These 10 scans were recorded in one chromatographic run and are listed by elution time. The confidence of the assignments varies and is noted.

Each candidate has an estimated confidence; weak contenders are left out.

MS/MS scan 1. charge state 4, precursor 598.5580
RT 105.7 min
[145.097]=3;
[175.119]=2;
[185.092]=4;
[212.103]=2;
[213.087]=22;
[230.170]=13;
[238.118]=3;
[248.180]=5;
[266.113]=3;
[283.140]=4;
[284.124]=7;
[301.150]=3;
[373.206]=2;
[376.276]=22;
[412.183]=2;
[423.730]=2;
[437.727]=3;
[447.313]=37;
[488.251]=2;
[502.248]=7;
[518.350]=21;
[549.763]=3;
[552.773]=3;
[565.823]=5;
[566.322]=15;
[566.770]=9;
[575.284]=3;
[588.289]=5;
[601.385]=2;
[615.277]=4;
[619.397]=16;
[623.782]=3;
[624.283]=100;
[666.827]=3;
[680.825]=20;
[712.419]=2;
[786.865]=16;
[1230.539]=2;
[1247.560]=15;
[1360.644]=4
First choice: [+229.1629]-RTEEEEEDLPDAQTAAK[+229.1629] as its M+1 isotope (99%)
Theoretical neutral mass: 2389.2015 Da
Measured neutral mass: 2390.203 Da (M+1 peak)
Order not fixed by the main ion series: R1-E4, P10-D11, A12-Q13
Ions assigned: internal PD-28 at 185.092, internal PD at 213.087, whole tag at 230.170, internal AQT-18 at 283.140, internal PDA at 284.124, internal AQT at 301.150, b4^2 at 373.206, y1 at 376.276, internal PDAQ at 412.183, b5^2 at 437.727, y2 at 447.313, b6^2 at 502.248, y3 at 518.350, b7^2 at 566.770, y4-18 at 601.385, b8-18^2 at 615.277, y4 at 619.397, b8^2 at 624.283, b9^2 at 680.825, b11^2 at 786.865, b8-17 at 1230.539, b8 at 1247.560, b9 at 1360.644

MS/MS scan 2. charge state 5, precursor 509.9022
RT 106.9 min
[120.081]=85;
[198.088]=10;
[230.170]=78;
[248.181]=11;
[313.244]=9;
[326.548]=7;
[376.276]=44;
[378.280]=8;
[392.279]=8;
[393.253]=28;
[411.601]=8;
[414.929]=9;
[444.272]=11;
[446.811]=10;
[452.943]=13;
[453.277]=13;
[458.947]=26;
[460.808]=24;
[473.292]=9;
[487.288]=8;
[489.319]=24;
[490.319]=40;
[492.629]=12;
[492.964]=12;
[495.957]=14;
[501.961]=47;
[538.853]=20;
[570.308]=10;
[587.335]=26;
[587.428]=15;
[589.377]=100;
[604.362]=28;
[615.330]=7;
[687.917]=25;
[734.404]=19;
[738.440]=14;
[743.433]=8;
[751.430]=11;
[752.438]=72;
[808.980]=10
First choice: [+229.1629]-K[+229.1629]PVHGVM[+15.9949]TNEIIFNNK[+229.1629] as its M+1 isotope (85%)
Theoretical neutral mass: 2543.4502 Da
Measured neutral mass: 2544.475 Da (M+1 peak)
Order not fixed by the main ion series: P2-V3, M7-I12
Ions assigned: immonium F at 120.081, whole tag at 230.170, b5^3 at 326.548, y1 at 376.276, b3^2 at 392.279, b4^2 at 460.808, y2-17 at 473.292, b5^2 at 489.319, y2 at 490.319, b6^2 at 538.853, y3-17 at 587.335, b1 at 587.428, y3 at 604.362, y4-17 at 734.404, y4 at 751.430, y4 isotope at 752.438

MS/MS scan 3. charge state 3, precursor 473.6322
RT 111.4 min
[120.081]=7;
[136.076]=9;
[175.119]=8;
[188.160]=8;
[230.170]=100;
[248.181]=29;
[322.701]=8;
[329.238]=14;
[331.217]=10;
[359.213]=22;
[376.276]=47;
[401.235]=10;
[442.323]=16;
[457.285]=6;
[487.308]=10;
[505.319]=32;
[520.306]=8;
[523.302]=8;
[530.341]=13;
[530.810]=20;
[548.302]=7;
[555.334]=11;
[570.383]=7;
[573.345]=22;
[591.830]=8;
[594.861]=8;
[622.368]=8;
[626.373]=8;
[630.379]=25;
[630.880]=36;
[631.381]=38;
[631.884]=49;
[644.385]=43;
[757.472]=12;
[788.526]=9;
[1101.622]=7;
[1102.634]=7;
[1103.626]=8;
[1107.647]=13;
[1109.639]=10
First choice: [+229.1629]-ELTALREK[+229.1629] as its M+1 isotope (99%)
Theoretical neutral mass: 1416.8706 Da
Measured neutral mass: 1417.875 Da (M+1 peak)
Order not fixed by the main ion series: L2-T3
Ions assigned: whole tag at 230.170, y3-17^2 at 322.701, y3^2 at 331.217, b1 at 359.213, y1 at 376.276, b6^2 at 457.285, y2-18 at 487.308, y2 at 505.319, y7^2 at 530.341, b3-18 at 555.334, b3 at 573.345, b4-18 at 626.373, b4 at 644.385, b5 at 757.472

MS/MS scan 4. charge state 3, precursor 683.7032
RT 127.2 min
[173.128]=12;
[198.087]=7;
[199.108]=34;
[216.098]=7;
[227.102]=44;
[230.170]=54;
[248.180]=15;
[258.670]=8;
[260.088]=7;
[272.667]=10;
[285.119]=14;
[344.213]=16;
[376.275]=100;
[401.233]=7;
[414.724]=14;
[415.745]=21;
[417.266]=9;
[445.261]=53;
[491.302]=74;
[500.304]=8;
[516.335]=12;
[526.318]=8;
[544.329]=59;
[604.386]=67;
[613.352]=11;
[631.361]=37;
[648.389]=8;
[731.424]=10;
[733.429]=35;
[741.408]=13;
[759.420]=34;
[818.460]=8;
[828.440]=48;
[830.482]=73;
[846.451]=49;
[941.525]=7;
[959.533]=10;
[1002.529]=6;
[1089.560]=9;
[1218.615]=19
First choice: [+229.1629]-NTVSQSISGDPEIDK[+229.1629] as its M+1 isotope (99%)
Theoretical neutral mass: 2047.0839 Da
Measured neutral mass: 2048.088 Da (M+1 peak)
Order not fixed by the main ion series: G9-D10
Ions assigned: internal SQ-18 at 198.087, internal PE-28 at 199.108, internal SQ at 216.098, internal PE at 227.102, whole tag at 230.170, internal SGD at 260.088, b1 at 344.213, y1 at 376.275, y5^2 at 415.745, a2 at 417.266, b2 at 445.261, y2 at 491.302, a3 at 516.335, b3-18 at 526.318, b3 at 544.329, y3 at 604.386, b4-18 at 613.352, b4 at 631.361, a5 at 731.424, y4 at 733.429, b5-18 at 741.408, b5 at 759.420, a6 at 818.460, b6-18 at 828.440, y5 at 830.482, b6 at 846.451, b7-18 at 941.525, b7 at 959.533, y7 at 1002.529, y8 at 1089.560, b10 at 1218.615

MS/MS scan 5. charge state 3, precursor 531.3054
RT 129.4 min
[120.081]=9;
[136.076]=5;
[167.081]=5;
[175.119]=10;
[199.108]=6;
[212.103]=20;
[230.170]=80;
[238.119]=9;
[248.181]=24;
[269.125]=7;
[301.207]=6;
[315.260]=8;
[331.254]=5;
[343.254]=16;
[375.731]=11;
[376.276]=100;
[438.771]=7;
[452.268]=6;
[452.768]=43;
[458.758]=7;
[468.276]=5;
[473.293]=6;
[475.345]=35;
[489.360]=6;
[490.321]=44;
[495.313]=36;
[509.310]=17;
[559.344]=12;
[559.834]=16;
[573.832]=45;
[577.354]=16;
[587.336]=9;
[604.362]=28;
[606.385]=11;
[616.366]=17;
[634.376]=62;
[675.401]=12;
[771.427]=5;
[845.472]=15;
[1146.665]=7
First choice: [+229.1629]-LFSGPNAANNK[+229.1629] as its M+1 isotope (99%)
Theoretical neutral mass: 1589.8931 Da
Measured neutral mass: 1590.894 Da (M+1 peak)
Order not fixed by the main ion series: P5-N6
Ions assigned: immonium F at 120.081, internal PN at 212.103, whole tag at 230.170, internal GPN at 269.125, a1 at 315.260, b1 at 343.254, y1 at 376.276, y2-17 at 473.293, b2 at 490.321, b3-18 at 559.344, b3 at 577.354, y3-17 at 587.336, y3 at 604.362, a4 at 606.385, b4-18 at 616.366, b4 at 634.376, y4 at 675.401, b6 at 845.472

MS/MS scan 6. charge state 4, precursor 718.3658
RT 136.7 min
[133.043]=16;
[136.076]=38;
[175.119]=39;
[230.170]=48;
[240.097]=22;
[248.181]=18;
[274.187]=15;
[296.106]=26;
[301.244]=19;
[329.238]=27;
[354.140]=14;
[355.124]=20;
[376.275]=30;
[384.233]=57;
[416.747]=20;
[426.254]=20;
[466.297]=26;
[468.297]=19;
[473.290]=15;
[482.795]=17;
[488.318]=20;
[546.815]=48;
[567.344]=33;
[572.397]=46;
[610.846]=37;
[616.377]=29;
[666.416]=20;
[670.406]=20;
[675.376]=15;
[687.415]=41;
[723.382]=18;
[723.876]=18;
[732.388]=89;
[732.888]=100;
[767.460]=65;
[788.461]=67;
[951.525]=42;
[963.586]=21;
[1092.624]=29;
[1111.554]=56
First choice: [+229.1629]-VHTVM[+15.9949]TLEQQDMVC[+57.0215]YTAQTLVR as its M+2 isotope (55%); or [+229.1629]-VHTVMTLEQQDM[+15.9949]VC[+57.0215]YTAQTLVR as its M+2 isotope (40%)
Measured neutral mass: 2869.434 Da (M+2 peak)
Ions assigned (top candidate): immonium C(cam) at 133.043, immonium Y at 136.076, y1 at 175.119, whole tag at 230.170, y2 at 274.187, a1 at 301.244, b1 at 329.238, b2 at 466.297, y4 at 488.318, b3 at 567.344, y5 at 616.377, b4 at 666.416, y6 at 687.415, y7 at 788.461, y8 at 951.525, b7-64 at 963.586, b8-64 at 1092.624, y9 at 1111.554

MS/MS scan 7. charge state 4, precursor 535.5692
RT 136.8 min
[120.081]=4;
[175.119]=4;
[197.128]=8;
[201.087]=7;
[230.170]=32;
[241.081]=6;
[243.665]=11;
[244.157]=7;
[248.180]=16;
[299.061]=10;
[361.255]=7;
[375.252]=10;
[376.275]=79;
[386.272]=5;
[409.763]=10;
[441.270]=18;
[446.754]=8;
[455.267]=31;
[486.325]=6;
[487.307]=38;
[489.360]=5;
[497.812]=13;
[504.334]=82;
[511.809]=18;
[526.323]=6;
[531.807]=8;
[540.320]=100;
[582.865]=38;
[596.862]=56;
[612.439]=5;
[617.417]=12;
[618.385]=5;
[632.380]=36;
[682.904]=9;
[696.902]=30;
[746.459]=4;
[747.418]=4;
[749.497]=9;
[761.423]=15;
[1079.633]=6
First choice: [+229.1629]-RILHC[+57.0215]LGLAEEIQK[+229.1629] as its M+1 isotope (99%)
Theoretical neutral mass: 2137.2447 Da
Measured neutral mass: 2138.248 Da (M+1 peak)
Order not fixed by the main ion series: none
Ions assigned: internal AE at 201.087, whole tag at 230.170, y2-17^2 at 244.157, b4^2 at 375.252, y1 at 376.275, b1 at 386.272, b5-17^2 at 446.754, b5^2 at 455.267, y2-18 at 486.325, y2-17 at 487.307, y2 at 504.334, b6^2 at 511.809, b7-17^2 at 531.807, b7^2 at 540.320, b8^2 at 596.862, b3 at 612.439, y3 at 617.417, b9^2 at 632.380, b10^2 at 696.902, y4 at 746.459, b4 at 749.497, b11^2 at 761.423, b7 at 1079.633

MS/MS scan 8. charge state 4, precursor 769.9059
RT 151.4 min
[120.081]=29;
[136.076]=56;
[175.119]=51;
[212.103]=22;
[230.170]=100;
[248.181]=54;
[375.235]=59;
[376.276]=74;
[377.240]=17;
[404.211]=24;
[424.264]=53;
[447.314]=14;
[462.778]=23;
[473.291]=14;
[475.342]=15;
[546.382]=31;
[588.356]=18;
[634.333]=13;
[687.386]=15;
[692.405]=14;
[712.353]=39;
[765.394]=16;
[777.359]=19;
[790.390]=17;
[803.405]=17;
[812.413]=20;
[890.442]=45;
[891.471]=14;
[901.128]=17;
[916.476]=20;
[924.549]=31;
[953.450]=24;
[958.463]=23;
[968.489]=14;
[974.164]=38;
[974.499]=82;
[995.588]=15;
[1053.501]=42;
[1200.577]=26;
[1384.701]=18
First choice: [+229.1629]-FC[+57.0215]NRYPNIELSYEVVDK[+229.1629]DSIR as its M+1 isotope (90%)
Theoretical neutral mass: 3074.5901 Da
Measured neutral mass: 3075.594 Da (M+1 peak)
Order not fixed by the main ion series: C2-R4, Y5-I8, L10-S11, Y12-E13, V14-D16, K17-D18, S19-I20
Ions assigned: immonium F at 120.081, immonium Y at 136.076, y1 at 175.119, whole tag at 230.170, y3 at 375.235, b1 at 377.240, b4^2 at 404.211, y5^2 at 424.264, internal VDK[+229.1629]D at 687.386, b9^2 at 712.353, precursor-17^4 at 765.394, b4-17 at 790.390, b11-18^2 at 803.405, b11^2 at 812.413, y13^2 at 891.471, b18^3 at 901.128, b5-17 at 953.450, b13^2 at 958.463

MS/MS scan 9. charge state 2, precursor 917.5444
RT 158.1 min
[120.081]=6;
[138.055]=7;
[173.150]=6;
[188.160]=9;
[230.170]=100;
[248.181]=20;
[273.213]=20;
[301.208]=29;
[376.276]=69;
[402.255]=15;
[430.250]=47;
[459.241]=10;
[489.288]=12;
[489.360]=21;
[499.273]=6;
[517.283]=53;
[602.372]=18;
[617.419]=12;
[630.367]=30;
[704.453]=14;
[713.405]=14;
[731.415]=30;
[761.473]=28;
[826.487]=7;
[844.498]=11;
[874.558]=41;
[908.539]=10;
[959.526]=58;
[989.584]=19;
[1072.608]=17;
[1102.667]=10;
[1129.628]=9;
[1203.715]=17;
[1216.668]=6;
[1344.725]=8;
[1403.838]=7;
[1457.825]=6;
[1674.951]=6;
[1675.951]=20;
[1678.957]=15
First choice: [+229.1629]-AESITLDLGSQIK[+229.1629] as its M+1 isotope (99%)
Theoretical neutral mass: 1832.0661 Da
Measured neutral mass: 1833.074 Da (M+1 peak)
Order not fixed by the main ion series: none
Ions assigned: whole tag at 230.170, a1 at 273.213, b1 at 301.208, y1 at 376.276, a2 at 402.255, b2 at 430.250, a3 at 489.288, y2 at 489.360, b3-18 at 499.273, b3 at 517.283, a4 at 602.372, y3 at 617.419, b4 at 630.367, y4 at 704.453, b5-18 at 713.405, b5 at 731.415, y5 at 761.473, b6-18 at 826.487, b6 at 844.498, y6 at 874.558, b7 at 959.526, y7 at 989.584, b8 at 1072.608, y8 at 1102.667, b9 at 1129.628, y9 at 1203.715, b10 at 1216.668, b11 at 1344.725, y11 at 1403.838

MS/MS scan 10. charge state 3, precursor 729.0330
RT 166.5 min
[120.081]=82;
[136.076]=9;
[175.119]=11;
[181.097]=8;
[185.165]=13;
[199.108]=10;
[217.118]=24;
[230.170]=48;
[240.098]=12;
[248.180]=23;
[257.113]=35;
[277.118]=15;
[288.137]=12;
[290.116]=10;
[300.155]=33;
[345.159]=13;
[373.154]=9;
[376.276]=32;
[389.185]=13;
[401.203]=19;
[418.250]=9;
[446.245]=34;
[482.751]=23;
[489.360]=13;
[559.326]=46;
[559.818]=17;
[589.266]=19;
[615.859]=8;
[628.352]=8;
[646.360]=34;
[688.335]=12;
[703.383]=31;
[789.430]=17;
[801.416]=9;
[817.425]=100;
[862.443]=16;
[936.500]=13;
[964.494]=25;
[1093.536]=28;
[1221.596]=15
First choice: [+229.1629]-SELSGNFEQVIVGMM[+15.9949]TPT (50%); or [+229.1629]-SELSGNFEQVIVGM[+15.9949]MTPT (40%)
Measured neutral mass: 2184.077 Da
Ions assigned (top candidate): immonium F at 120.081, y2-18 at 199.108, y2 at 217.118, whole tag at 230.170, internal FE at 277.118, internal VGM at 288.137, y3-18 at 300.155, y4-64 at 401.203, a2 at 418.250, b2 at 446.245, b3 at 559.326, y6-64 at 589.266, b4-18 at 628.352, b4 at 646.360, y7-64 at 688.335, b5 at 703.383, a6 at 789.430, y8-64 at 801.416, b6 at 817.425, a7 at 936.500, b7 at 964.494, b8 at 1093.536, b9 at 1221.596

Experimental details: Sampled organism(s): Homo sapiens. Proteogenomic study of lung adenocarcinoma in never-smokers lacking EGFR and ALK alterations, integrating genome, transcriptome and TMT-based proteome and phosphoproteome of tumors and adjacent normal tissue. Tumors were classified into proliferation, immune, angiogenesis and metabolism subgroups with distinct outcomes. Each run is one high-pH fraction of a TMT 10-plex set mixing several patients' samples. The sample: material: lung tissue; clinical group: never-smoker lung adenocarcinoma without EGFR or ALK alteration; extract: tryptic peptides, high-pH reversed-phase fraction, global proteome; fraction: 22. The digestion used trypsin. Note that the data were acquired on Q Exactive with HCD fragmentation.